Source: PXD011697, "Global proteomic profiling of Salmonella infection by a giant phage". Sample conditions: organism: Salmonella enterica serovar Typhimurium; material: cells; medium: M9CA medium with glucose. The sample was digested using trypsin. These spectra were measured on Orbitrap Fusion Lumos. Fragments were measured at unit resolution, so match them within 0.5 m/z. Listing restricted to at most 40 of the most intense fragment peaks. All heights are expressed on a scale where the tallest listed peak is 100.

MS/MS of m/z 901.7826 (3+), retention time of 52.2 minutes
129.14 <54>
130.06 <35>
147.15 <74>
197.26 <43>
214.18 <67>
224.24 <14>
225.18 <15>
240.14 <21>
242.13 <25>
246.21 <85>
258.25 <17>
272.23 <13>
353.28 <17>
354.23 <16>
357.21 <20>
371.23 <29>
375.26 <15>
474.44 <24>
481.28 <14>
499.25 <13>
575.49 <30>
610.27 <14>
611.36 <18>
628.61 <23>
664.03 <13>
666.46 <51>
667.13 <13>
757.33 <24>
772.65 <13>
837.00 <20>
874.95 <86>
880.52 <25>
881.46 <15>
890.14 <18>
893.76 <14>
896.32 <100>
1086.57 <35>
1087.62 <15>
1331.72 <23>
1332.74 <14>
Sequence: QLEQEQM(ox)KQNVPSFRPGDTVEVK (very strong, 99%)
PTMs: oxidation on M7 | Formula: C115H187N33O40S | Mass error: -2.7 ppm | Matched intensity: 54% | Bond coverage: 10 of 22
Assigned peaks:
129.14	y1-H2O
147.15	y1
214.18	a2
224.24	b2-H2O
225.18	b2-NH3
242.13	b2
246.21	y2
353.28	b3-H2O
357.21	y3-H2O
371.23	b3
375.26	y3
474.44	y4
481.28	b4-H2O
499.25	b4
575.49	y5
610.27	b5-H2O
611.36	b5-NH3
666.46	y12^2+
837.00	y15^2+
1331.72	y12
1332.74	y12 isotope